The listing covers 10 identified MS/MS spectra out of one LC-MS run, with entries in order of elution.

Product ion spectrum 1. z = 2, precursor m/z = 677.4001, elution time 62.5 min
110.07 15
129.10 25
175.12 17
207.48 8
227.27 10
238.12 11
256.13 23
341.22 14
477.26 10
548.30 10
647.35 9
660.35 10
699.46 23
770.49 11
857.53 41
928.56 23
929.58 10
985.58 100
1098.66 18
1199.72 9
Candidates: {"GPTLGASAPVTVKR": 0.99}
PTMs: none; Precursor mass error: +5.9 ppm
Annotated peaks:
ion	m/z
y1	175.12
y6	699.46
y7	770.49
y8	857.53
y9	928.56
y10	985.58
y11	1098.66
y12	1199.72
b3	256.13
b3-H2O	238.12

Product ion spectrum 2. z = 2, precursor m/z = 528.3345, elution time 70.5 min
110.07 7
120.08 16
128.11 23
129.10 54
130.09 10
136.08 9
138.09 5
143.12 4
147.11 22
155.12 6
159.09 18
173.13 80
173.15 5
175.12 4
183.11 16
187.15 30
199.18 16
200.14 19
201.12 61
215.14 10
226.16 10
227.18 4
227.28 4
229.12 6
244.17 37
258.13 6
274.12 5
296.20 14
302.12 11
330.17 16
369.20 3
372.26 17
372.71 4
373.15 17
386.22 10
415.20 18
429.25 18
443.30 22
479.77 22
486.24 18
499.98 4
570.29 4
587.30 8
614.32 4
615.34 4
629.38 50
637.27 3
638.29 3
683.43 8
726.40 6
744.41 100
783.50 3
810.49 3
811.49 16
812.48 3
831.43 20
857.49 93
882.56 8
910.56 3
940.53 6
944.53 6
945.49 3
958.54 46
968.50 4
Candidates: {"KATKSPAKPK": 0.90}
PTMs: none; Precursor mass error: +4.3 ppm
Annotated peaks:
ion	m/z
y1	147.11
y2	244.17
y3	372.26
y4	443.30
b2	200.14
y1-H2O	129.10
y1-NH3	130.09
y2-H2O	226.16
b2-NH3	183.11

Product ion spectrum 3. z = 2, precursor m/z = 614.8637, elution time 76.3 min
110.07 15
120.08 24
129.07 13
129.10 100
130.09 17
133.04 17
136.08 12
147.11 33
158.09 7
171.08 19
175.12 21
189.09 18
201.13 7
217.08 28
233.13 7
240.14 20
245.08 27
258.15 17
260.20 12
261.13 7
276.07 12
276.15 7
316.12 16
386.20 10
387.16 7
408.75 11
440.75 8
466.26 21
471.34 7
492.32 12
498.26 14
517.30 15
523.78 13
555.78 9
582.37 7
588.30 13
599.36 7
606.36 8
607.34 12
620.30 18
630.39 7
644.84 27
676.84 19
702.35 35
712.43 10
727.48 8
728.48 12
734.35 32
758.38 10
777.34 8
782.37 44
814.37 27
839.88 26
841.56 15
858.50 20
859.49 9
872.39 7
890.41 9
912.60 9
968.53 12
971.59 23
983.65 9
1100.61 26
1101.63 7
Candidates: {"KELDILLQEK": 0.99}
PTMs: none; Precursor mass error: +4.4 ppm
Annotated peaks:
ion	m/z
y1	147.11
y2	276.15
y4	517.30
y5	630.39
y7	858.50
y8	971.59
y9	1100.61
b2	258.15
b6	712.43
y1-H2O	129.10
y1-NH3	130.09
y3-H2O	386.20
b2-H2O	240.14
precursor-NH3++	606.36

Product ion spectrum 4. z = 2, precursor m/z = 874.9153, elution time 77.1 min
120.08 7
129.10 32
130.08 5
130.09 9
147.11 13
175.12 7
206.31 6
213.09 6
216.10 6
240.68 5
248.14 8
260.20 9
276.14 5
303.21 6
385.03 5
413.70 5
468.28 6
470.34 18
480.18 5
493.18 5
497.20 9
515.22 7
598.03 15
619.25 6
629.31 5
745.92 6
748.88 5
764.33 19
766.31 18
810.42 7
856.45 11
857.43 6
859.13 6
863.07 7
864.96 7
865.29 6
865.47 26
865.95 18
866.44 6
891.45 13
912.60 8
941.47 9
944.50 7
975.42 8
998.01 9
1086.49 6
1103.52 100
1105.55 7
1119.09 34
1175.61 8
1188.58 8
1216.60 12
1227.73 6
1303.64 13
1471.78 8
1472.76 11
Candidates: {"ESQTSIPDYFYDRK": 0.90}
PTMs: none; Precursor mass error: +6.1 ppm
Annotated peaks:
ion	m/z
y1	147.11
y2	303.21
y8	1103.52
y9	1216.60
y10	1303.64
y1-H2O	129.10
y1-NH3	130.09
y8-NH3	1086.49
b5-H2O	515.22
immonium F	120.08

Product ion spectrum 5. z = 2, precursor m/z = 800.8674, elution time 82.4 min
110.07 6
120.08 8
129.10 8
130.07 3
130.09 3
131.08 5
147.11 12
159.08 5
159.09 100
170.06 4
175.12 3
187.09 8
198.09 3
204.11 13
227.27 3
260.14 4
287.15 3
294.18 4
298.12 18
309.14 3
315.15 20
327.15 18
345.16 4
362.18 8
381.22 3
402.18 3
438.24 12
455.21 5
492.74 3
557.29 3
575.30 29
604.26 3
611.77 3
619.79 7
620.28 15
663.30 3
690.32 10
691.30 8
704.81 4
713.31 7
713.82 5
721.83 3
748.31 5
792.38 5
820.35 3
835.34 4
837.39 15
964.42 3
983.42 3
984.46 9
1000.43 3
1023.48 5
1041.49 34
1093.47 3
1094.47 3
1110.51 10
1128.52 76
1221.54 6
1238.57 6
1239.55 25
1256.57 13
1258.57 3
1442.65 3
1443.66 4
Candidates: {"GTWQSGFFDHGSFK": 0.99}
PTMs: none; Precursor mass error: +6.0 ppm
Annotated peaks:
ion	m/z
y1	147.11
y2	294.18
y3	381.22
y4	438.24
y5	575.30
y6	690.32
y7	837.39
y8	984.46
y8++	492.74
y9	1041.49
y10	1128.52
y11	1256.57
y12	1442.65
y12++	721.83
b2	159.08
b3	345.16
y1-H2O	129.10
y1-NH3	130.09
y5-H2O	557.29
y10-H2O	1110.51
y11-H2O	1238.57
y11-NH3	1239.55
y11-H2O++	619.79
y11-NH3++	620.28
y12-NH3++	713.31
b3-H2O	327.15
b4-H2O	455.21
a2	131.08
internal-WQ-CO	287.15
internal-WQ	315.15
internal-WQS	402.18
immonium H	110.07
immonium F	120.08
immonium W	159.09

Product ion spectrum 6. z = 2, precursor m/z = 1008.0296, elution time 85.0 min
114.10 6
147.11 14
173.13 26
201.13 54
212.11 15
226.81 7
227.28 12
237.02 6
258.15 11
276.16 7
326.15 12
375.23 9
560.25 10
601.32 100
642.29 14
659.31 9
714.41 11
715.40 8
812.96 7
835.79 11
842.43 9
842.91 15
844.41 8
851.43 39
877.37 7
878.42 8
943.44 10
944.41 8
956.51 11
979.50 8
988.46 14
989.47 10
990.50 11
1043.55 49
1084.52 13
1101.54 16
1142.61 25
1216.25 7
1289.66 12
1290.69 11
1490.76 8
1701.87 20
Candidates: {"TVIPNNSFVSNQIPEVEK": 0.99}
PTMs: none; Precursor mass error: +3.7 ppm
Annotated peaks:
ion	m/z
y1	147.11
y2	276.16
y3	375.23
y5	601.32
y6	714.41
y8	956.51
y9	1043.55
y10	1142.61
y13	1490.76
y15	1701.87
y15++	851.43
b2	201.13
y2-H2O	258.15
y15-H2O++	842.43
y15-NH3++	842.91
a2	173.13
internal-PN	212.11
internal-PNN	326.15
internal-PNNSF	560.25

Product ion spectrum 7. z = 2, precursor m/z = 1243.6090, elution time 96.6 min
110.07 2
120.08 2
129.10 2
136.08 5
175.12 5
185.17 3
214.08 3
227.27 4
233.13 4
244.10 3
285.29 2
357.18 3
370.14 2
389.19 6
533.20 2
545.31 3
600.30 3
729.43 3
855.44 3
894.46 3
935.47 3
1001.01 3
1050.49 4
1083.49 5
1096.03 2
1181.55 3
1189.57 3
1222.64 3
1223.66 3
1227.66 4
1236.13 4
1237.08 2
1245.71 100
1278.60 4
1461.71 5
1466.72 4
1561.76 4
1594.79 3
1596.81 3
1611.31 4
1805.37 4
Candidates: {"NELMYQLEQDHDLQAILQER": 0.90}
PTMs: none; Precursor mass error: +5.1 ppm
Annotated peaks:
ion	m/z
y1	175.12
y4	545.31
y6	729.43
y13	1594.79
b2	244.10
b3	357.18
immonium H	110.07
immonium Y	136.08

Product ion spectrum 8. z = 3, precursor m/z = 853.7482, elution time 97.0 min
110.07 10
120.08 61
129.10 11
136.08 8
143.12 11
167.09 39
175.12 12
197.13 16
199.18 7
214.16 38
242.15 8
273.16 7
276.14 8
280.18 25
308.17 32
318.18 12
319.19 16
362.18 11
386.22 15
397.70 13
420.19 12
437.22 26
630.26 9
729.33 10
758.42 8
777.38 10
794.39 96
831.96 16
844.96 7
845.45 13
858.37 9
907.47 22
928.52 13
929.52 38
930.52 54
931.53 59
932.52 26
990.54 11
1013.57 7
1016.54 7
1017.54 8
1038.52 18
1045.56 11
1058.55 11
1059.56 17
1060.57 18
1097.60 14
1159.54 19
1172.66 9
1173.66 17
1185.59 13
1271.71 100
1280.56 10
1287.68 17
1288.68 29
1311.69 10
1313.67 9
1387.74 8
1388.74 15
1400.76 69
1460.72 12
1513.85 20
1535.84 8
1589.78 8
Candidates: {"QLPDGTC(+57.02)VVEFQFMLPSSHPNR": 0.90}
PTMs: carbamidomethylation on C7; Precursor mass error: +7.1 ppm
Annotated peaks:
ion	m/z
y1	175.12
y3	386.22
y7	794.39
y7++	397.70
y8	907.47
y9	1038.52
y10	1185.59
y12	1460.72
y13	1589.78
y20++	1159.54
b2	242.15
a2	214.16
internal-PDGTC(+57.02)V	630.26
immonium H	110.07
immonium F	120.08

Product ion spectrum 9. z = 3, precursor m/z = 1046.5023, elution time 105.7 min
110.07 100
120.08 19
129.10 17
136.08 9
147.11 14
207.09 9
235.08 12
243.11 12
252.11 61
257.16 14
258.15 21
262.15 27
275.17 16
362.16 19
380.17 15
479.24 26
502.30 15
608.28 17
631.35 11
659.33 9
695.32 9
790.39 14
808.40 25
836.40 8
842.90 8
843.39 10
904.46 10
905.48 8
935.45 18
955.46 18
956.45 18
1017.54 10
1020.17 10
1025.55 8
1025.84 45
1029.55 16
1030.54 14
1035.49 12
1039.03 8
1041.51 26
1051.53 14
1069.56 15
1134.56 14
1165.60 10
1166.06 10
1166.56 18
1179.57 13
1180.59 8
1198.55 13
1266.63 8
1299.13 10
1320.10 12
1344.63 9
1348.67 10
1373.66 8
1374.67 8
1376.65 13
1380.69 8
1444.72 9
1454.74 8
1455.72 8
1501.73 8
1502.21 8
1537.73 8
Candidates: {"HNQVESIFLSAIDM(+15.99)YGHQFC(+57.02)IENLQK": 0.99}
PTMs: oxidation on M14 and carbamidomethylation on C20; Precursor mass error: +3.3 ppm
Annotated peaks:
ion	m/z
y1	147.11
y2	275.17
y4	502.30
y5	631.35
y7	904.46
y8	1051.53
y11	1373.66
y15++	956.45
y17++	1035.49
b2	252.11
b3	380.17
b4	479.24
b5	608.28
b6	695.32
b7	808.40
b8	955.46
b13	1454.74
y1-H2O	129.10
y2-H2O	257.16
y2-NH3	258.15
b2-NH3	235.08
b3-H2O	362.16
b7-H2O	790.39
internal-NQ	243.11
immonium H	110.07
immonium F	120.08
immonium Y	136.08
y11 isotope	1374.67

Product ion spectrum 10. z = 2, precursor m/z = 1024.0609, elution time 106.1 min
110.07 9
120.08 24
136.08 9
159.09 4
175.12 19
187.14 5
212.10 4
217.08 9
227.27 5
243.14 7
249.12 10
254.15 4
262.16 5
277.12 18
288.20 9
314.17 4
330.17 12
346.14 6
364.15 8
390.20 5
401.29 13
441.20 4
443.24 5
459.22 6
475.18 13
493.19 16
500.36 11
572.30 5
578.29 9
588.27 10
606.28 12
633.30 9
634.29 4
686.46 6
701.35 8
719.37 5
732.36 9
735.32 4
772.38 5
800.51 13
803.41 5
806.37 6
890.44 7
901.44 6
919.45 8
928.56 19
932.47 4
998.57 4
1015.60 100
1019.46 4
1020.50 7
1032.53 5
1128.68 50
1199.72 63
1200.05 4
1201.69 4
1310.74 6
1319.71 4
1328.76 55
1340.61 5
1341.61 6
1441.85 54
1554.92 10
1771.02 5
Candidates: {"FESEILEAISQNSVVIIR": 0.99}
PTMs: none; Precursor mass error: +3.7 ppm
Annotated peaks:
ion	m/z
y1	175.12
y2	288.20
y3	401.29
y4	500.36
y6	686.46
y7	800.51
y8	928.56
y9	1015.60
y10	1128.68
y11	1199.72
y12	1328.76
y13	1441.85
y14	1554.92
y16	1771.02
b2	277.12
b3	364.15
b4	493.19
b5	606.28
b6	719.37
b8	919.45
b9	1032.53
y9-NH3	998.57
y12-H2O	1310.74
b4-H2O	475.18
b5-H2O	588.27
b6-H2O	701.35
b8-H2O	901.44
a2	249.12
a5	578.29
internal-ES	217.08
internal-EI	243.14
internal-LEA	314.17
internal-SEI	330.17
immonium F	120.08

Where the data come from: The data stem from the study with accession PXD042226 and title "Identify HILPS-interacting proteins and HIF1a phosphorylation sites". Species sampled: Homo sapiens. Recorded for this sample: material: RNA pull-down eluate; treatment: bait: biotinylated sense HILPS RNA. Digestion was done with trypsin. Spectra were acquired by HCD fragmentation; the instrument was Q Exactive.